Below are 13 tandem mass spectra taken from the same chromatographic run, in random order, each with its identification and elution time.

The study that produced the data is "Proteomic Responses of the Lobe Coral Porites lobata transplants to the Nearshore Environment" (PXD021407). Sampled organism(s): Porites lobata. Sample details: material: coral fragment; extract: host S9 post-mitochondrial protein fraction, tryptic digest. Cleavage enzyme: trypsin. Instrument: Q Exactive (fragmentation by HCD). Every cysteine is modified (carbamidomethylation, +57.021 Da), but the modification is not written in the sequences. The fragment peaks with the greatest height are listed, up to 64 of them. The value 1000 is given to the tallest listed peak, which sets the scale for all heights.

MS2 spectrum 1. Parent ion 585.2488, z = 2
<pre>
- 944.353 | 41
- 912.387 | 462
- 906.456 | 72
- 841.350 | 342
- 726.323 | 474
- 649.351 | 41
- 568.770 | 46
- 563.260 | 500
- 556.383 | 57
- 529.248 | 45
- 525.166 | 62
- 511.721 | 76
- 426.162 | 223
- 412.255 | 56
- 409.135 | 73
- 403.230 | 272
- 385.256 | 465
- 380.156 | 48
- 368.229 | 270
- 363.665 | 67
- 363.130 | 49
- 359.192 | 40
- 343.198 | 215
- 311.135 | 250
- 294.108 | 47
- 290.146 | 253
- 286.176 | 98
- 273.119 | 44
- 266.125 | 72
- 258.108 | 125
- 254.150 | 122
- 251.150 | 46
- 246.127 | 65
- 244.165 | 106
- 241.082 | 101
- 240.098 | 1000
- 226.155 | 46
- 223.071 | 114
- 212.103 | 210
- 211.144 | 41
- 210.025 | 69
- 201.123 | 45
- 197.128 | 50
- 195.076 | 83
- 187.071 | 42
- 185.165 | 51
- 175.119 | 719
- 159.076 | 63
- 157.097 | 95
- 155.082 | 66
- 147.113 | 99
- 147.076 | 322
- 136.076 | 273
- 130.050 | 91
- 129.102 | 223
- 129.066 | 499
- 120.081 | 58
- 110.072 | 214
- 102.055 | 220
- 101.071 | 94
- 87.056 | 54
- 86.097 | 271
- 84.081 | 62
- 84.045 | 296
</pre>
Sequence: EQADYCIDR
Confidence in the match: 99%
Assigned peaks:
mz,ion
240.10,b2-H2O
175.12,y1
563.26,y4
726.32,y5
912.39,y7
841.35,y6
84.05,E-H2O immonium
136.08,Y immonium
403.23,y3
86.10,L/I immonium
290.15,y2
311.14,b3-H2O
426.16,b4-H2O
102.06,a1
258.11,b2
241.08,b2-NH3
101.07,Q immonium
511.72,y8-H2O++
363.67,y5++
159.08,internal AD-CO
273.12,y2-NH3
187.07,internal AD
Eluted at 32.7 min

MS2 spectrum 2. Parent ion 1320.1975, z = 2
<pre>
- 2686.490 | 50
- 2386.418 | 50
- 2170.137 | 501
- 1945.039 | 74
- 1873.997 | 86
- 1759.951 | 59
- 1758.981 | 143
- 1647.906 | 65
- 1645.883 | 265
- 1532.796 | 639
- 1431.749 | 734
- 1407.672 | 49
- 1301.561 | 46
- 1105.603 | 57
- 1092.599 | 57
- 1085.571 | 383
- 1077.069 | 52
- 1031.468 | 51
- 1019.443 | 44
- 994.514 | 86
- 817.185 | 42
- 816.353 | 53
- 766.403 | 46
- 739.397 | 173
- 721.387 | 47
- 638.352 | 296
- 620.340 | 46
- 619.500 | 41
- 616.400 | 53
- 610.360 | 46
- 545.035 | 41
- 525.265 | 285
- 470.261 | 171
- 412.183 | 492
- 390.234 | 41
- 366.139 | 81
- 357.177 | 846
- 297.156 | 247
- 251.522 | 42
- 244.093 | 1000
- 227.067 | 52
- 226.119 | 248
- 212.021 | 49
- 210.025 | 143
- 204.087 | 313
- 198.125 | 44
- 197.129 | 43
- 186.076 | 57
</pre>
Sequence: DQIIPQADIITPNQFEAELLSGVK
Confidence in the match: 99%
Assigned peaks:
mz,ion
244.09,b2
357.18,b3
1431.75,y13
1532.80,y14
2170.14,y20
412.18,internal PQAD
1085.57,y20++
638.35,internal PQADII
525.27,internal PQADI
1645.88,y15
226.12,internal PQ
297.16,internal PQA
470.26,b4
1758.98,y16
994.51,b9
1874.00,y17
1945.04,y18
1092.60,y10
616.40,y6
1077.07,y20-NH3++
227.07,b2-NH3
766.40,b7
198.13,internal PQ-CO
390.23,y4
Eluted at 92.5 min

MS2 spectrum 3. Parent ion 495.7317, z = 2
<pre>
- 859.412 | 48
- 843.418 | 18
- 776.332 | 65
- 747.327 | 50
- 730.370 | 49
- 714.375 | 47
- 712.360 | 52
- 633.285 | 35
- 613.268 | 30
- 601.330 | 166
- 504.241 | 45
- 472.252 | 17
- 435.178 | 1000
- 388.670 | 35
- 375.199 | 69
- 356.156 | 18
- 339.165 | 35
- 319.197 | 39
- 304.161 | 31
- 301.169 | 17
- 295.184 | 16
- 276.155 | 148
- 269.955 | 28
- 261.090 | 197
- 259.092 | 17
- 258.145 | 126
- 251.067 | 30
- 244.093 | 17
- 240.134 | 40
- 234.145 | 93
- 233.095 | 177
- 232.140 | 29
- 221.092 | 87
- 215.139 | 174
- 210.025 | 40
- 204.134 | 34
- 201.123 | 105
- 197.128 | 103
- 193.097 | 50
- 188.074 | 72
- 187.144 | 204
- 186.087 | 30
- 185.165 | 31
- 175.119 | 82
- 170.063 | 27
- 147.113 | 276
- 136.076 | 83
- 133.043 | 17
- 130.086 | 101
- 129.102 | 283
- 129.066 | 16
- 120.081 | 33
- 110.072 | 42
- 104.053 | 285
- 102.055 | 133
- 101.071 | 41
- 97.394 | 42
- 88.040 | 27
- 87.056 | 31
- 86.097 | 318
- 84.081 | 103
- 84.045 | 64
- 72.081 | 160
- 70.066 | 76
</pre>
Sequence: MEEPNATAK
Confidence in the match: 99%
Assigned peaks:
mz,ion
104.05,M immonium
129.10,y1-H2O
147.11,y1
261.09,b2
233.10,a2
601.33,y6
102.06,E immonium
201.12,y2-NH3
84.08,K-NH3 immonium
130.09,y1-NH3
70.07,P immonium
84.05,E-H2O immonium
712.36,y7-H2O
730.37,y7
859.41,y8
319.20,y3
87.06,N immonium
301.17,y6++
Eluted at 20.4 min

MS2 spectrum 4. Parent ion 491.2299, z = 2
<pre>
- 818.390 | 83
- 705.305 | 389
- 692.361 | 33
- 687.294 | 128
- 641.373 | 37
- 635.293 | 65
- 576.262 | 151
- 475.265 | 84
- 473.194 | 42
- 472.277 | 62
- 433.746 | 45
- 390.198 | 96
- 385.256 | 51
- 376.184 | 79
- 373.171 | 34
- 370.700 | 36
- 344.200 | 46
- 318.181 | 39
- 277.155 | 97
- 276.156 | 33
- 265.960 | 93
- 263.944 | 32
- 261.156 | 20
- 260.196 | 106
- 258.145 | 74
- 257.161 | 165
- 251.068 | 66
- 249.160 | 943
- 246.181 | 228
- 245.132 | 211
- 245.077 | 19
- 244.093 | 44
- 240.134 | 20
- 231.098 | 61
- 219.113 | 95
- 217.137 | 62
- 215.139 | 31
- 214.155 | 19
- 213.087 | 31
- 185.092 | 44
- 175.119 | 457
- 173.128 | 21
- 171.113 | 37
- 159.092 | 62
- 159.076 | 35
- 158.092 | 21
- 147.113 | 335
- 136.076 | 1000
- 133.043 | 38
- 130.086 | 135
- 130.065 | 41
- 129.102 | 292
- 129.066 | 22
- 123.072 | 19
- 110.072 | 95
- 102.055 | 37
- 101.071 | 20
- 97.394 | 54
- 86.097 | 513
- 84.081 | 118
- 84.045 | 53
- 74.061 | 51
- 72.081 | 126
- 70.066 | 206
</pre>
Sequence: YIEGENEK
Confidence in the match: 99%
Assigned peaks:
mz,ion
136.08,Y immonium
249.16,a2
86.10,L/I immonium
705.31,y6
147.11,y1
129.10,y1-H2O
576.26,y5
130.09,y1-NH3
687.29,y6-H2O
84.08,K-NH3 immonium
277.16,b2
390.20,y3
818.39,y7
258.15,y2-H2O
84.05,E-H2O immonium
244.09,internal EN
102.06,E immonium
373.17,y3-NH3
276.16,y2
Eluted at 19.7 min

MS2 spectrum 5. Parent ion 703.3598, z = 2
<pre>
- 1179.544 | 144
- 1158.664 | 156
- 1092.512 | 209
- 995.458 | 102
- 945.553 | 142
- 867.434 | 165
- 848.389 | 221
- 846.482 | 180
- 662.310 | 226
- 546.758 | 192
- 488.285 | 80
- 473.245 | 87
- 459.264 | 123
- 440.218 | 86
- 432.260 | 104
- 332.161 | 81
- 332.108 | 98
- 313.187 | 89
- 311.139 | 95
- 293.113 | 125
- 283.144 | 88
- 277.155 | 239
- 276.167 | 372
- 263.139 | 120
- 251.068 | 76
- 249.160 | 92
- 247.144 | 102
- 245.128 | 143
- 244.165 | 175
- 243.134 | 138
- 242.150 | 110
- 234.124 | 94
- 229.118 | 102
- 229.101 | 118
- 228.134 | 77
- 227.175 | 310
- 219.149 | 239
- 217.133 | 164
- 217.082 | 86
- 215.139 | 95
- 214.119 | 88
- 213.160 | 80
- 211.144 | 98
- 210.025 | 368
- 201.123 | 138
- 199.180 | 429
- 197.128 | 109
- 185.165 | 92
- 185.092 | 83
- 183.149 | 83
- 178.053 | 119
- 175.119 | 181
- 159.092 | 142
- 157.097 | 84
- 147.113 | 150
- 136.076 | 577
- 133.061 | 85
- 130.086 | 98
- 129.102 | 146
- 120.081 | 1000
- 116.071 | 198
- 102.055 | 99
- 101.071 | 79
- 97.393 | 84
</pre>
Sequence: LISPFWGDVDTR
Confidence in the match: 99%
Assigned peaks:
mz,ion
120.08,F immonium
199.18,a2
276.17,y2
227.18,b2
662.31,y6
848.39,y7
1092.51,y9
546.76,y9++
175.12,y1
1179.54,y10
159.09,W immonium
995.46,y8
332.16,internal SPF
Eluted at 71.9 min

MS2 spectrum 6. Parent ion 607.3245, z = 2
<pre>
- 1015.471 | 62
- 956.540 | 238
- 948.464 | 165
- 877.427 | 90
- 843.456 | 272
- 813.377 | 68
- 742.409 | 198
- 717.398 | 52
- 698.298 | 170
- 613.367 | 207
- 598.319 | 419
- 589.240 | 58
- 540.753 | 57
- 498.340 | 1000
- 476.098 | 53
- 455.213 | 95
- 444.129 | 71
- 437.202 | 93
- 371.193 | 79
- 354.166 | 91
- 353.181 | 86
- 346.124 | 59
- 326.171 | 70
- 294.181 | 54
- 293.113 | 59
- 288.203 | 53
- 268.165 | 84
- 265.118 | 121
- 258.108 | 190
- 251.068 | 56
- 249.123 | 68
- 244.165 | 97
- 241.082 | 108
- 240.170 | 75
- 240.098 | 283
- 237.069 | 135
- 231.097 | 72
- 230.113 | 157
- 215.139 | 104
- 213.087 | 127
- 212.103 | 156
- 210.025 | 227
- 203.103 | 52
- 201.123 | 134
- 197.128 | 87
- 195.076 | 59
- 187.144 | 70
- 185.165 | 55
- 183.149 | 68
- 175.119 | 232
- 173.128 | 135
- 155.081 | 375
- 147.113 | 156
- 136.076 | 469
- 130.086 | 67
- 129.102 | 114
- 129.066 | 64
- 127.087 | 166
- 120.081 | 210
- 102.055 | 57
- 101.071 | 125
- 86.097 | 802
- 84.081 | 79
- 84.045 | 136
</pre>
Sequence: QELTEDPIIR
Confidence in the match: 99%
Assigned peaks:
mz,ion
498.34,y4
86.10,L/I immonium
598.32,parent-H2O++
240.10,b2-H2O
843.46,y7
956.54,y8
175.12,y1
613.37,y5
742.41,y6
258.11,b2
698.30,b6-H2O
230.11,a2
84.05,E-H2O immonium
213.09,internal DP
101.07,a1
241.08,b2-NH3
215.14,internal LT
455.21,b4-NH3
354.17,b3-NH3
197.13,internal LT-H2O
353.18,b3-H2O
371.19,b3
231.10,internal TE
187.14,internal LT-CO
326.17,internal DPI
346.12,internal TED
102.06,E immonium
288.20,y2
203.10,internal TE-CO
Eluted at 47.3 min

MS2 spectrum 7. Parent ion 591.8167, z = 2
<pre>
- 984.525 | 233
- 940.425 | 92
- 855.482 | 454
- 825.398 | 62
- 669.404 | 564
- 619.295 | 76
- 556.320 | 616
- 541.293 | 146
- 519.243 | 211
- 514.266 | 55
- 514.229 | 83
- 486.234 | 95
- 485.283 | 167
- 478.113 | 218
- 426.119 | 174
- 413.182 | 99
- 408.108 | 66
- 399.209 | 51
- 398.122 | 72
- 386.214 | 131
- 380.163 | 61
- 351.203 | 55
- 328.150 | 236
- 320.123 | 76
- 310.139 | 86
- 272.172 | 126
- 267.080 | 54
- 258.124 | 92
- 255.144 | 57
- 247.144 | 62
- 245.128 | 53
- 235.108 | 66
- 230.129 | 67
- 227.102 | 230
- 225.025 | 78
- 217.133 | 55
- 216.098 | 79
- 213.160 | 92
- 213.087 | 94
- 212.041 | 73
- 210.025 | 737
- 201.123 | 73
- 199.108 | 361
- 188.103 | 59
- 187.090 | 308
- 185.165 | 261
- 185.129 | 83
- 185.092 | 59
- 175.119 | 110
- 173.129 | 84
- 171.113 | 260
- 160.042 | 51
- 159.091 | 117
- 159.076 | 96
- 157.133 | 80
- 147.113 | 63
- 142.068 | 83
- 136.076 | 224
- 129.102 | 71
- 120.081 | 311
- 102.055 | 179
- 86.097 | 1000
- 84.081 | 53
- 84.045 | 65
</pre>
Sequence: TPEWLAVNPR
Confidence in the match: 99%
Assigned peaks:
mz,ion
86.10,L/I immonium
556.32,y5
669.40,y6
855.48,y7
199.11,b2
171.11,a2
328.15,b3
984.53,y8
227.10,internal PE
102.06,E immonium
485.28,y4
541.29,y9++
386.21,y3
272.17,y2
159.09,W immonium
175.12,y1
413.18,internal PEW
486.23,a4
310.14,b3-H2O
185.13,internal LA
514.23,b4
157.13,internal LA-CO
84.05,E-H2O immonium
255.14,y2-NH3
Eluted at 56.2 min

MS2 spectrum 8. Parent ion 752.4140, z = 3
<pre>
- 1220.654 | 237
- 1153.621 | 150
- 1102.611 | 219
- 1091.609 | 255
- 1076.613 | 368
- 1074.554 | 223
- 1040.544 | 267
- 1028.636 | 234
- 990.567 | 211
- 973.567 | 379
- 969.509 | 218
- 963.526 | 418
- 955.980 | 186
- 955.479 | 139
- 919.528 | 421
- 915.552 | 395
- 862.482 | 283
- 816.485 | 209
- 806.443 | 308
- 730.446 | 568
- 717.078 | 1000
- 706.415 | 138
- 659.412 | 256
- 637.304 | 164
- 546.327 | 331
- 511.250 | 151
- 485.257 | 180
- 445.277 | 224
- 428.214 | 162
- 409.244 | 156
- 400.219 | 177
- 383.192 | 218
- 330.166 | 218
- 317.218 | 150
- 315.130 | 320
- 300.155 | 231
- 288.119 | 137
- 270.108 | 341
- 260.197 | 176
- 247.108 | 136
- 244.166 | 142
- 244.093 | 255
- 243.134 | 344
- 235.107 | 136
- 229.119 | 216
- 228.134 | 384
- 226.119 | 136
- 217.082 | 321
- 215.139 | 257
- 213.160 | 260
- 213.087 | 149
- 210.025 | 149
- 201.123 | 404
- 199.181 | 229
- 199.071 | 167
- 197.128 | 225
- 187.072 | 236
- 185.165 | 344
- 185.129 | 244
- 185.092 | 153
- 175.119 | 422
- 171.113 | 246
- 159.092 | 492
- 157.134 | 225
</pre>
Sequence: LGPDQPVVYALEGSVAITGAAVK
Confidence in the match: 99%
Assigned peaks:
mz,ion
730.45,y8
973.57,y11
270.11,internal GPD
546.33,y6
806.44,b8
1040.54,b10
659.41,y7
171.11,b2
300.16,internal LEG
445.28,y5
1102.61,y12
383.19,b4
969.51,b9
511.25,b5
317.22,y3
1153.62,b11
Eluted at 124.6 min

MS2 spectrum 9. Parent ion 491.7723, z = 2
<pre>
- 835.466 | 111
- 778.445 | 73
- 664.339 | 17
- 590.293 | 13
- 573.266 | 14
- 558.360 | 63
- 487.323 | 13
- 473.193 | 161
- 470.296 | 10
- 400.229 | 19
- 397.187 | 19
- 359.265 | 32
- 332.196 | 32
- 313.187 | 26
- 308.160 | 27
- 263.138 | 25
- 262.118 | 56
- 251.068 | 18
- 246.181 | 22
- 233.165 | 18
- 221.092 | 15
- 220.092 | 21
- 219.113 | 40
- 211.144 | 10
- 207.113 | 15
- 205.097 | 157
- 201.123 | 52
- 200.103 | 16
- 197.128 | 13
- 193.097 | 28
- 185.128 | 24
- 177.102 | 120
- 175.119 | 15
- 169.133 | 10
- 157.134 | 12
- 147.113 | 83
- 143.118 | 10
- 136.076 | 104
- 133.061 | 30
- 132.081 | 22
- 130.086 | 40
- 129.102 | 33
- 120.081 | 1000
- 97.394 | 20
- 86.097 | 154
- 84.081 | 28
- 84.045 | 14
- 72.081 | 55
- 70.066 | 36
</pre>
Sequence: FGGYAQLVK
Confidence in the match: 99%
Assigned peaks:
mz,ion
120.08,F immonium
205.10,b2
86.10,L/I immonium
177.10,a2
835.47,y8
136.08,Y immonium
147.11,y1
778.45,y7
558.36,y5
262.12,b3
72.08,V immonium
130.09,y1-NH3
129.10,y1-H2O
359.27,y3
84.08,K-NH3 immonium
193.10,internal GY-CO
313.19,internal AQL
246.18,y2
200.10,internal AQ
221.09,internal GY
84.05,Q-NH3 immonium
487.32,y4
470.30,y4-NH3
Eluted at 49.8 min

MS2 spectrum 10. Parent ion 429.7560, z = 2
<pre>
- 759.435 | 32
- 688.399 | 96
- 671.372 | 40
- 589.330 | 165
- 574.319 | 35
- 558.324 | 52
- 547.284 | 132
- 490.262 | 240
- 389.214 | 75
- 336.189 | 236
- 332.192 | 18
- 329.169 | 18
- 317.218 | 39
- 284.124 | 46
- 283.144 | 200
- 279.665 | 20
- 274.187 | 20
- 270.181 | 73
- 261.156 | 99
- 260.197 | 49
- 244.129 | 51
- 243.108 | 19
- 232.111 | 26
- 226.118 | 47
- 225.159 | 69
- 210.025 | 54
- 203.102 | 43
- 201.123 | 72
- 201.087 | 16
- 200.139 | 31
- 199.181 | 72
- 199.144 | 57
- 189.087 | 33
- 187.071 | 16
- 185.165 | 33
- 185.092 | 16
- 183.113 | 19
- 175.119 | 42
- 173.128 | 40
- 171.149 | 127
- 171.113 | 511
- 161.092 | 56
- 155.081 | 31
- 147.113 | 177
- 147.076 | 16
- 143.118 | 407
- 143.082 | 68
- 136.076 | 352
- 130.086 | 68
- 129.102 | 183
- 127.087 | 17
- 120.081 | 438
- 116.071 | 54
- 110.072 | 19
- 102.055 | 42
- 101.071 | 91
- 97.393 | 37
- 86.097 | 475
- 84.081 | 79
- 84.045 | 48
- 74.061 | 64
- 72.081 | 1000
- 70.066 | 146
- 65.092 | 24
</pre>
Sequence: VAVVTGANK
Confidence in the match: 99%
Assigned peaks:
mz,ion
72.08,V immonium
171.11,b2
143.12,a2
490.26,y5
336.19,y7-NH3++
129.10,y1-H2O
147.11,y1
589.33,y6
171.15,internal VV-CO
261.16,y2
688.40,y7
84.08,K-NH3 immonium
389.21,y4
270.18,b3
201.12,internal VT
130.09,y1-NH3
74.06,T immonium
199.14,internal VV
244.13,y2-NH3
173.13,internal VT-CO
671.37,y7-NH3
759.44,y8
183.11,internal VT-H2O
243.11,internal GAN
332.19,y3
Eluted at 21.1 min

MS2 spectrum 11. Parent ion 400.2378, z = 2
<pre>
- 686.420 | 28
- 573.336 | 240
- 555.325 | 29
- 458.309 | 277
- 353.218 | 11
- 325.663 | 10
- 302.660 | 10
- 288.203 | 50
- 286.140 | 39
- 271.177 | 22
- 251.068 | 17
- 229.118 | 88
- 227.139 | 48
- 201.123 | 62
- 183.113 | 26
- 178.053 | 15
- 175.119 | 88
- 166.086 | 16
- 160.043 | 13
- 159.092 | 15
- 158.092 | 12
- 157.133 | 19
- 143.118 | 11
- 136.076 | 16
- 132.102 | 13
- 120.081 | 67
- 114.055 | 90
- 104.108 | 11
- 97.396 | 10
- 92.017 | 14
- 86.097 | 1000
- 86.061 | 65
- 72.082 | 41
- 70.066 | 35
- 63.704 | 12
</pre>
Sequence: [Acetyl]-ALDGLLR
Confidence in the match: 99%
Assigned peaks:
mz,ion
86.10,L/I immonium
458.31,y4
573.34,y5
114.06,b1
175.12,y1
229.12,internal LD
86.06,a1
201.12,internal LD-CO
288.20,y2
227.14,b2
286.14,internal LDG
555.33,y5-H2O
686.42,y6
271.18,y2-NH3
158.09,y1-NH3
Eluted at 73.8 min

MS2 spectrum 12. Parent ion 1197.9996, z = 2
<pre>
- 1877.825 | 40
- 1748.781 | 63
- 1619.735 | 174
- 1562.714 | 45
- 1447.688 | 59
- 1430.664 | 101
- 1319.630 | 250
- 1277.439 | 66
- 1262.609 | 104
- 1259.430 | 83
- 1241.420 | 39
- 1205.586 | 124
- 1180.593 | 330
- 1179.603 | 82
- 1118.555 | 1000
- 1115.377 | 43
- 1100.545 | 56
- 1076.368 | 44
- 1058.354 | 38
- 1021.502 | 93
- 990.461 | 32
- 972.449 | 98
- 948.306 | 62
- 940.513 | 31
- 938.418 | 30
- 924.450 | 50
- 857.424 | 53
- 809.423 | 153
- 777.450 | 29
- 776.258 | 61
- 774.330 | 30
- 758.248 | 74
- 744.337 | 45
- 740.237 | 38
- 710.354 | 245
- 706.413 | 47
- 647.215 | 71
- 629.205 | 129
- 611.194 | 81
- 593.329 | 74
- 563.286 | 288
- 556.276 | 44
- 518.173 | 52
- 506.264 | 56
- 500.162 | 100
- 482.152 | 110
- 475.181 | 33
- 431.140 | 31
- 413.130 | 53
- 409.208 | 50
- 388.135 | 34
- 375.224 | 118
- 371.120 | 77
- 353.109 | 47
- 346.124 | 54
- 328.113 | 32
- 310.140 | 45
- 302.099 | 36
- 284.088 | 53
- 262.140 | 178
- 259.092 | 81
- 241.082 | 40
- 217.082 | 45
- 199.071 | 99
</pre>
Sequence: EGDSEEEGDQGGSPPDVFGMIDK
Confidence in the match: 99%
Assigned peaks:
mz,ion
1118.56,y10
563.29,y5
1319.63,y13
710.35,y6
262.14,y2
1619.74,y16
809.42,y7
629.21,b6-H2O
1205.59,y11
375.22,y3
1262.61,y12
1430.66,y14-NH3
500.16,b5-H2O
199.07,internal SE-H2O
1021.50,y9
1259.43,b13-H2O
259.09,internal EE
371.12,b4-H2O
758.25,b7-H2O
647.22,b6
1277.44,b13
1748.78,y17
948.31,b9
776.26,b7
1447.69,y14
506.26,y4
1100.55,y10-H2O
346.12,internal SEE
284.09,b3-H2O
518.17,b5
409.21,internal PPDV
924.45,y8
217.08,internal SE
1562.71,y15
310.14,internal PPD
556.28,internal PPDVF
1076.37,b10
1115.38,b11-H2O
241.08,internal EE-H2O
1877.83,y18
1058.35,b10-H2O
302.10,b3
388.14,internal EEE
328.11,internal SEE-H2O
431.14,internal EEGD
Eluted at 67.4 min

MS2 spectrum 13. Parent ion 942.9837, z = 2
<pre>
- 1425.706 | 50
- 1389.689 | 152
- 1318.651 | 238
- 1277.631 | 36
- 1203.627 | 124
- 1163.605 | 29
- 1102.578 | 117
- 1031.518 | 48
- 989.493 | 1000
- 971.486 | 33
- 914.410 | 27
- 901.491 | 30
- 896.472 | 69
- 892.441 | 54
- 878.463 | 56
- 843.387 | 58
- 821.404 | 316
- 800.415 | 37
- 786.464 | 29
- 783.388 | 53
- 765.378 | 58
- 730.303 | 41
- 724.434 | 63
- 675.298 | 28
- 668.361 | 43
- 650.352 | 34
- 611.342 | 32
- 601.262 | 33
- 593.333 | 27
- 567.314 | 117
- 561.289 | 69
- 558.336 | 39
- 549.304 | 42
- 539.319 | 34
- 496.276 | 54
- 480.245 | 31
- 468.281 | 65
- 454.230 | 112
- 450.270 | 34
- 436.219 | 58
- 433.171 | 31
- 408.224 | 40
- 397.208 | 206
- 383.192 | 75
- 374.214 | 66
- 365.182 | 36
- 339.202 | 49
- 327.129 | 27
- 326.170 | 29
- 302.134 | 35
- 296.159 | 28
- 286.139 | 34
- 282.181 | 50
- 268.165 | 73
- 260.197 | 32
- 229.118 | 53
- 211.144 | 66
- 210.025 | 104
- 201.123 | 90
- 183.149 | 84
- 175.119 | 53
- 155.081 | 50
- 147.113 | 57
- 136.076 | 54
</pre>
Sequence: DLGPLADTLPAPYGDEIK
Confidence in the match: 99%
Assigned peaks:
mz,ion
989.49,y9
821.40,y7
1318.65,y12
397.21,internal PLAD
1389.69,y13
1203.63,y11
567.31,b6
1102.58,y10
201.12,a2
183.15,internal PL-CO
383.19,b4
268.17,internal LGP
896.47,b9
561.29,y5
211.14,internal PL
468.28,a5
765.38,b8-H2O
147.11,y1
878.46,b9-H2O
496.28,b5
136.08,Y immonium
892.44,y8
783.39,b8
229.12,b2
282.18,internal PLA
155.08,internal GP
339.20,internal GPLA
549.30,b6-H2O
800.42,y15++
365.18,b4-H2O
286.14,b3
539.32,a6
971.49,y9-H2O
601.26,internal PAPYGD
260.20,y2
611.34,internal PLADTL
433.17,internal PYGD
675.30,internal PYGDEI
Eluted at 73.8 min